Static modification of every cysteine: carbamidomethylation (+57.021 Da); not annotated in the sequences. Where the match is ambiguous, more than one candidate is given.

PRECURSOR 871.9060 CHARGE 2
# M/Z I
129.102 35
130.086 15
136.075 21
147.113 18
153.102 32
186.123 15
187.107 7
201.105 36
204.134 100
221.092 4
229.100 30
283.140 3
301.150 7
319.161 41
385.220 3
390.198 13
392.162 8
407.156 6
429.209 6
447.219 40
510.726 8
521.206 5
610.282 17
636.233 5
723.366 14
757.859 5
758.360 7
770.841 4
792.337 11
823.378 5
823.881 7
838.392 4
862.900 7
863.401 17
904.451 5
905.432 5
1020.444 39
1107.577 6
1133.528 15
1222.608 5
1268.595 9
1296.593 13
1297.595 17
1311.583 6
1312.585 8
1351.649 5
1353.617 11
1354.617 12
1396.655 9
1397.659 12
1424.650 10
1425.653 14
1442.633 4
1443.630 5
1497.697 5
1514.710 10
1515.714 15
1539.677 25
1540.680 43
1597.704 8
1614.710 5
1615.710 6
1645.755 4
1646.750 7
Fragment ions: y1 at 147.113, y2 at 204.134, y3 at 319.161, y4 at 390.198, y5 at 447.219, y6 at 610.282, y7 at 723.366, y8 at 838.392, y10 at 1107.577, y11 at 1222.608, y12 at 1351.649, y13 at 1514.710, y13++ at 757.859, y14 at 1645.755, y14++ at 823.378, b2 at 229.100, b3 at 392.162, b4 at 521.206, b5 at 636.233, b6 at 792.337, b8 at 1020.444, b8++ at 510.726, b9 at 1133.528, b10 at 1296.593, b11 at 1353.617, b12 at 1424.650, b13 at 1539.677, y1-H2O at 129.102, y1-NH3 at 130.086, y2-H2O at 186.123, y2-NH3 at 187.107, y3-H2O at 301.150, y5-H2O at 429.209, y13-NH3 at 1497.697, a2 at 201.105, a10 at 1268.595, a12 at 1396.655, precursor-H2O++ at 862.900, int. YG at 221.092, int. DRI at 385.220, int. YGAD at 407.156, imm Y at 136.075, y13++ isotope at 758.360, y14++ isotope at 823.881, b10 isotope at 1297.595, b11 isotope at 1354.617, a12 isotope at 1397.659, b12 isotope at 1425.653, y13 isotope at 1515.714, b13 isotope at 1540.680, y14 isotope at 1646.750
Putative peptide: PMYEDRIDLYGADGK
Confidence in the match: secure, 99%
Competing matches: -
Molecular formula: C76H115N19O26S
Theoretical neutral mass: 1741.7981 Da
Explained intensity: 88%
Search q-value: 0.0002
Protein match: Methyl-coenzyme M reductase II subunit beta (mrtB, P21111)
Residues: 2-16
Neutral mass: 1741.797 Da
Order taken from the database: none

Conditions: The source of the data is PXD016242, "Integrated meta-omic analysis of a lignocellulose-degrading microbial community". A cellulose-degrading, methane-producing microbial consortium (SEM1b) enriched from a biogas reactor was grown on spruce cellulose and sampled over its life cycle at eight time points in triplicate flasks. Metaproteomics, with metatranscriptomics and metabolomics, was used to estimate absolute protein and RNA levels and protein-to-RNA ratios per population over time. Cells separated from substrate by centrifugation, bead-beating lysis, SDS-PAGE with each lane cut into 16 slices, in-gel trypsin digestion, C18 desalting; nanoLC-MS/MS on Q Exactive, 90 min gradient, data-dependent top-10, label-free quantification. Sample details: organism: SEM1b microbial consortium (Ruminiclostridium thermocellum, Coprothermobacter proteolyticus, Methanothermobacter thermautotrophicus and others); material: cells from culture; medium: spruce cellulose medium; time: 13 h. Digestion was done with trypsin. Which instrument and fragmentation? Q Exactive and HCD.